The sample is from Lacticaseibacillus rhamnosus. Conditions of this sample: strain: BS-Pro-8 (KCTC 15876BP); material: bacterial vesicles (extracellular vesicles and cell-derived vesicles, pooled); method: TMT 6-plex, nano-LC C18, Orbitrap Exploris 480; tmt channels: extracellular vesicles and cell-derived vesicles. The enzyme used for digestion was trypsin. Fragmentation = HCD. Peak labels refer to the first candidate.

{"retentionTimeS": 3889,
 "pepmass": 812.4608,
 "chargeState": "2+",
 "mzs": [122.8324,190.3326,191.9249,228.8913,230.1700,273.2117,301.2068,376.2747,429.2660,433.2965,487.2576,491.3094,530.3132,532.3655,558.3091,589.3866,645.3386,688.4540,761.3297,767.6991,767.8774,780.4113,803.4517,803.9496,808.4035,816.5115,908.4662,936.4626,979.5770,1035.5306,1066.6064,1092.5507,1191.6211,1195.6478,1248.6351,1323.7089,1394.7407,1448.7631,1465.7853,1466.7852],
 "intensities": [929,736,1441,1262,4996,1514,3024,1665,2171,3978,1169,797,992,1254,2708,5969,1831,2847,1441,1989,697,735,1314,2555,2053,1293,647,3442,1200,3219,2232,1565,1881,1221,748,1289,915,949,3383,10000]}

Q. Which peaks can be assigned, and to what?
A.
* 589.3866 = y4
* 230.1700 = whole tag
* 433.2965 = y2
* 936.4626 = b6
* 1035.5306 = b7
* 301.2068 = b1
* 688.4540 = y5
* 558.3091 = b3
* 803.9496 = precursor-NH3²⁺
* 1066.6064 = y8
* 429.2660 = b2
* 808.4035 = b5
* 1191.6211 = b9
* 645.3386 = b4
* 376.2747 = y1
* 1092.5507 = b8
* 273.2117 = a1
* 803.4517 = precursor-H2O²⁺
* 816.5115 = y6
* 1323.7089 = y10
* 532.3655 = y3
* 1195.6478 = y9
* 979.5770 = y7
* 530.3132 = a3
* 1248.6351 = b10
* 780.4113 = a5
* 908.4662 = a6

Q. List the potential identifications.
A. [+229.1629]-AQESYQVGVGK[+229.1629], probability 99%

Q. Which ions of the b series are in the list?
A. b1, b2, b3, b4, b5, b6, b7, b8, b9 and b10.

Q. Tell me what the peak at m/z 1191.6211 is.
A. The ion observed at m/z 1191.6211 is b9. It represents the first 9 residues (AQESYQVGV), charge 1+.

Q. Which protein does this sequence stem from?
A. Pyruvate carboxylase (E6L36_08075, A0A508Z876), residues 44 to 54.